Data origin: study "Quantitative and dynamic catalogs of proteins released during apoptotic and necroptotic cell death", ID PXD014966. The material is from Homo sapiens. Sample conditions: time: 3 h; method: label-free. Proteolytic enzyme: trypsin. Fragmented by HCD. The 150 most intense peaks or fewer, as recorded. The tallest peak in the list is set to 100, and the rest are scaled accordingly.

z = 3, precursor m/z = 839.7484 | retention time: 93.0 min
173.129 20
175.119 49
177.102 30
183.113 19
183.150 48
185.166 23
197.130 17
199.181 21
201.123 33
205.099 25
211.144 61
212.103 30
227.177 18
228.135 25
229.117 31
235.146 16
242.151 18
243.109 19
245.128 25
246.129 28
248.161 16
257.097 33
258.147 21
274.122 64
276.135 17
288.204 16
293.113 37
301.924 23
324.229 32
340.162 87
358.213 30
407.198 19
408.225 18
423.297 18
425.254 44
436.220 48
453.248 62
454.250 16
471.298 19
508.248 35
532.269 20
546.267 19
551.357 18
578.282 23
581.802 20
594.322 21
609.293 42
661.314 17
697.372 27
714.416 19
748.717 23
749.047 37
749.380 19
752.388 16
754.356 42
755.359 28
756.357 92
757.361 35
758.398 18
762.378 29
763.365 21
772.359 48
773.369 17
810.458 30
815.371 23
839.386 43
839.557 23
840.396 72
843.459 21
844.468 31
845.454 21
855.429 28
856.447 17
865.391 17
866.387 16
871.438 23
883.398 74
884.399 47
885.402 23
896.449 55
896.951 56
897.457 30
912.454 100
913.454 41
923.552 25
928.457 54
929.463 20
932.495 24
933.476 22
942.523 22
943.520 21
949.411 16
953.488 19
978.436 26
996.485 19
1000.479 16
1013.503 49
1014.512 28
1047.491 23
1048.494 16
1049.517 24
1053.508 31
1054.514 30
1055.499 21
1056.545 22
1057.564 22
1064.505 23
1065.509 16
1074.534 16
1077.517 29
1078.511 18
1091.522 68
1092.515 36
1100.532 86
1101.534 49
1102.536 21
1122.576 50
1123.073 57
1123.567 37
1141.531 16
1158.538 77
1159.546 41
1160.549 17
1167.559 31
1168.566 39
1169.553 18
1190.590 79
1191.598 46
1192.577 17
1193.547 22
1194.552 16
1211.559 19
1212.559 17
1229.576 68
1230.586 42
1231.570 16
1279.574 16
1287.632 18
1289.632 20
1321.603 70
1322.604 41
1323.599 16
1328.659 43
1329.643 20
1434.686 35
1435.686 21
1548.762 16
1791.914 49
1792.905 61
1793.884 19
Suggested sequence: LC[+57.0215]PGGQLPFLLYGTEVH[+57.0215]TDTNK (40%)
Observed mass: 2516.223 Da
Peak identities: 578.282 (y5); 772.359 (y6); 871.438 (y7); 436.220 (y7 2+); 1000.479 (y8); 1158.538 (y10); 1321.603 (y11); 1434.686 (y12); 896.449 (y15 2+); 1122.576 (y20 2+); 748.717 (y20 3+); 274.122 (b2); 754.356 (y6-H2O); 246.129 (a2); 749.047 (y20 3+ 13C); 749.380 (y20 3+ 13C2); 755.359 (y6-H2O 13C); 773.369 (y6 13C); 896.951 (y15 2+ 13C); 897.457 (y15 2+ 13C2); 1123.073 (y20 2+ 13C); 1123.567 (y20 2+ 13C2); 1159.546 (y10 13C); 1160.549 (y10 13C2); 1322.604 (y11 13C); 1323.599 (y11 13C2); 1435.686 (y12 13C)